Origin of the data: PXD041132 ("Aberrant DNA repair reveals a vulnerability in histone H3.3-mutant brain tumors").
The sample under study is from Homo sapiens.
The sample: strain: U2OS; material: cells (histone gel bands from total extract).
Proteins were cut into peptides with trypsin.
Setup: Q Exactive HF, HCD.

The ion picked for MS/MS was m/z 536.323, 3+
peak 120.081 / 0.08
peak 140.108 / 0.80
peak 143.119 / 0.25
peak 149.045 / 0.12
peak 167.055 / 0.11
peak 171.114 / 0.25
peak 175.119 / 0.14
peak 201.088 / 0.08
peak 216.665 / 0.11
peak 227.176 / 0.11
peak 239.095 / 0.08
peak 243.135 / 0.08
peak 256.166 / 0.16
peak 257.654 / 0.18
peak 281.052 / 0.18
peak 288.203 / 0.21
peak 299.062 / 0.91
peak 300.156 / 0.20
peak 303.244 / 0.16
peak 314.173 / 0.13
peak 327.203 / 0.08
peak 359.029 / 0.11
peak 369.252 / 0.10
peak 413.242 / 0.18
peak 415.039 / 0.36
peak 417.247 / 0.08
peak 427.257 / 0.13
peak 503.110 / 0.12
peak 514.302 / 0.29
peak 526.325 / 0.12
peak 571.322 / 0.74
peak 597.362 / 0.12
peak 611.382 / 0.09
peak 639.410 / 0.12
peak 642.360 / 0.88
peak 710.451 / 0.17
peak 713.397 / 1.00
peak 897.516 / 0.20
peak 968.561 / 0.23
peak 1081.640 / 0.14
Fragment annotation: 175.119 (y1 +R); 288.203 (y2 +L); 417.247 (y3 +E); 514.302 (y4 +P); 257.654 (y4 2+); 571.322 (y5 +G); 642.360 (y6 +A); 713.397 (y7 +A); 897.516 (y8 +K(prop)); 968.561 (y9 +A); 1081.640 (y10 +L); 171.114 (b2 +VA); 300.156 (b3 +E); 413.242 (b4 +L); 526.325 (b5 +L); 639.410 (b6 +L); 710.451 (b7 +A); 143.119 (a2); 201.088 (internal AE); 227.176 (internal LL); 243.135 (internal EL); 256.166 (internal AK(prop)); 314.173 (internal AEL); 327.203 (internal AK(prop)A); 369.252 (internal LAK(prop)); 427.257 (internal AELL)
First choice: VAELLLAK(prop)AAGPELR
Estimated confidence: fairly confident, 90%
Calculated mass: 1605.9454 Da | Intensity explained: 65% | Cleavages seen: 13 of 14 | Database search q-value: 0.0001 | Protein match: Queuosine 5'-phosphate N-glycosylase/hydrolase (QNG1, Q5T6V5) | Residues the ladder does not order: V1-A2